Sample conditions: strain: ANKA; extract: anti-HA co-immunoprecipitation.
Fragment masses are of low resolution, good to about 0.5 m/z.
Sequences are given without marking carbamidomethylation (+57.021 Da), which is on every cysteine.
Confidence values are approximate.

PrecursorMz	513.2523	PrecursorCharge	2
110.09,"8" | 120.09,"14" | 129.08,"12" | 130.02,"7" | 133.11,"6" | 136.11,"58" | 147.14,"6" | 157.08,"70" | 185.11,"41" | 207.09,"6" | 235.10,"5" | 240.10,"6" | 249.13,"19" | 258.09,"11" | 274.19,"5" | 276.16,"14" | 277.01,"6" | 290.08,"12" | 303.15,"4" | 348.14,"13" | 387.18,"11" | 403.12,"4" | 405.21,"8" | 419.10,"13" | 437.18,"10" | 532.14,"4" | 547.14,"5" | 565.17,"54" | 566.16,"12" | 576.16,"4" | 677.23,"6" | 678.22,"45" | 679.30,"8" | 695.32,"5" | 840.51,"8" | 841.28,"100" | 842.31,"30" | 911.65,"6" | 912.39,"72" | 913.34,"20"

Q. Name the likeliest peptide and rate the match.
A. IAYLCEEK
Confidence: 0.99

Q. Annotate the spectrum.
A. y1-H2O 129.08, Y immonium 136.11, y1 147.14, a2 157.08, b2 185.11, y2-H2O 258.09, y4-H2O 2+ 274.19, y2 276.16, b3 348.14, y3-H2O 387.18, y3 405.21, y4-H2O 547.14, y4 565.17, y4 isotope 566.16, y5 678.22, y5 isotope 679.30, y6 841.28, y6 isotope 842.31, y7 912.39, y7 isotope 913.34

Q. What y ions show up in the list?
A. y1, y2, y3, y4, y5, y6 and y7.

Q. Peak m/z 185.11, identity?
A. m/z 185.11 corresponds to b2, i.e. the first 2 residues (IA), charge 1+.

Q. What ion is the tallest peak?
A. At m/z 841.28 the ion is y6, which denotes the last 6 residues (YLCEEK), charge 1+.

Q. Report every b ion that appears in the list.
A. b2 and b3.